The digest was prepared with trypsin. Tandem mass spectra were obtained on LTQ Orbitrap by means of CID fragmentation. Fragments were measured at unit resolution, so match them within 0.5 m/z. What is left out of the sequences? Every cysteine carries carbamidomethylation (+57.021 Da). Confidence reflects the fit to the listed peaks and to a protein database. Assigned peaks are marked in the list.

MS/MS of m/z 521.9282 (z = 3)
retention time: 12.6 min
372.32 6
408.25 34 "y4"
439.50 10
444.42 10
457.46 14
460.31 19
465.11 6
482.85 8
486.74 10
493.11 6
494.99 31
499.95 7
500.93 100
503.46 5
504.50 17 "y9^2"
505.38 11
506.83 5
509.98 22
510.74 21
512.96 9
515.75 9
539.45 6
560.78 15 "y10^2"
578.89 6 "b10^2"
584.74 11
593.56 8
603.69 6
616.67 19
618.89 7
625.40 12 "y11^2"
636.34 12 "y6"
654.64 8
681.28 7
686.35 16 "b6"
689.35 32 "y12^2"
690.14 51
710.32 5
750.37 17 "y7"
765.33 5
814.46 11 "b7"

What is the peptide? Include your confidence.
1) GEKELEKNDIGM[Oxidation]GK	near certain

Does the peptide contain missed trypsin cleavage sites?
No cut occurred after K3 and K7, so the count is 2.

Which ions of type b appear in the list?
b6, b7 and b10.

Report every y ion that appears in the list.
y4, y6, y7, y9, y10, y11 and y12.

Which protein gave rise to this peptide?
Copper amine oxidase-like N-terminal domain-containing protein (CLNEO_22080, A0A136WCP2, Anaerotignum neopropionicum), residues 236 to 249.